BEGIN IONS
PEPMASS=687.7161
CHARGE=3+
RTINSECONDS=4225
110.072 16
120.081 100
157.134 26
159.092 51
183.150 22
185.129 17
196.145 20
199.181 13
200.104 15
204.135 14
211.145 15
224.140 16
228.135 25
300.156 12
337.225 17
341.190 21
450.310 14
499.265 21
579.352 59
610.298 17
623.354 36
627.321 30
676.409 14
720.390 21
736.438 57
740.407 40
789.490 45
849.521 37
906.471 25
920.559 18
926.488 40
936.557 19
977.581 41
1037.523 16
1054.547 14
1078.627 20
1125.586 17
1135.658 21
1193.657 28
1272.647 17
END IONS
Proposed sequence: QILIE[-18.0106]PIFAQWIQSAHGK [0.75]; alternatively other [0.25]
Neutral mass: 2060.126 Da
Peak labels: immonium H 110.072, immonium F 120.081, immonium W 159.092, int. PI-CO 183.150, int. AQ 200.104, y2 204.135, int. PI 211.145, b2-H2O 224.140, b3-H2O 337.225, y3 341.190, b4-H2O 450.310, y5 499.265, b5 579.352, y6-NH3 610.298, y6 627.321, b6 676.409, y7 740.407, b7 789.490, y8 926.488, b8 936.557, y9-NH3 1037.523, y9 1054.547, y10 1125.586, b10 1135.658, y11 1272.647

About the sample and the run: The protease used was trypsin. Fragmentation mode: HCD.